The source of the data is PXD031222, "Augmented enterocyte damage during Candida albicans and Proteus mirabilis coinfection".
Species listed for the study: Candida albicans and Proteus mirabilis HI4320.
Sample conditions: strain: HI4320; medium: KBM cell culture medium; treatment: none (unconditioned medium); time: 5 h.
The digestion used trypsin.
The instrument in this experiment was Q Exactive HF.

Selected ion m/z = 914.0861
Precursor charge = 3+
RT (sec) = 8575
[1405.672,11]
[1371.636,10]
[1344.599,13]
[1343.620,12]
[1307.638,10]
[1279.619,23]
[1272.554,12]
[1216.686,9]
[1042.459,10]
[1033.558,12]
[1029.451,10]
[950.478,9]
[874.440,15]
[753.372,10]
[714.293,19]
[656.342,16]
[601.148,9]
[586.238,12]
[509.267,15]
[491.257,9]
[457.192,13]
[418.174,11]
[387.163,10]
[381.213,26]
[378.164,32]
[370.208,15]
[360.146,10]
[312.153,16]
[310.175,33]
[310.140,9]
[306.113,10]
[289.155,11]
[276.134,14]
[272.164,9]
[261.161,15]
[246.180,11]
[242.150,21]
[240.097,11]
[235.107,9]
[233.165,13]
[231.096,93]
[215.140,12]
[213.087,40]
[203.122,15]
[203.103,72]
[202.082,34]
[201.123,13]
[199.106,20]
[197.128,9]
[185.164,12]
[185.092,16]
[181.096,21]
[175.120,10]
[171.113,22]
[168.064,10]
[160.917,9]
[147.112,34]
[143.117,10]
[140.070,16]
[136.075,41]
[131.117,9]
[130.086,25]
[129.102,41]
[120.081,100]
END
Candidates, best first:
1. TEFLFM(ox)DRDSLPTEEEQFQAYK - 0.90
Modifications: oxidation on M6
Elemental formula: C122H178N28O42S
Share of listed intensity explained: 65%
Bonds covered: 10 of 21
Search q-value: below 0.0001
Order taken from the database: T1-E2, F5-L11, T13-Q17
Fragment matches:
* 120.081 = imm(F)
* 129.102 = y1-H2O
* 130.086 = y1-NH3
* 136.075 = imm(Y)
* 147.112 = y1
* 171.113 = PT-CO internal
* 181.096 = PT-H2O internal
* 199.106 = PT internal
* 201.123 = SL internal
* 203.103 = a2
* 213.087 = b2-H2O
* 231.096 = b2
* 233.165 = FL-CO internal
* 235.107 = AY internal
* 261.161 = FL internal
* 276.134 = QF internal
* 310.175 = y2
* 378.164 = b3
* 381.213 = y3
* 387.163 = DRD internal
* 457.192 = PTEE internal
* 491.257 = b4
* 509.267 = y4
* 586.238 = PTEEE internal
* 656.342 = y5
* 714.293 = PTEEEQ internal
* 1272.554 = y10
* 1343.620 = a11
* 1371.636 = b11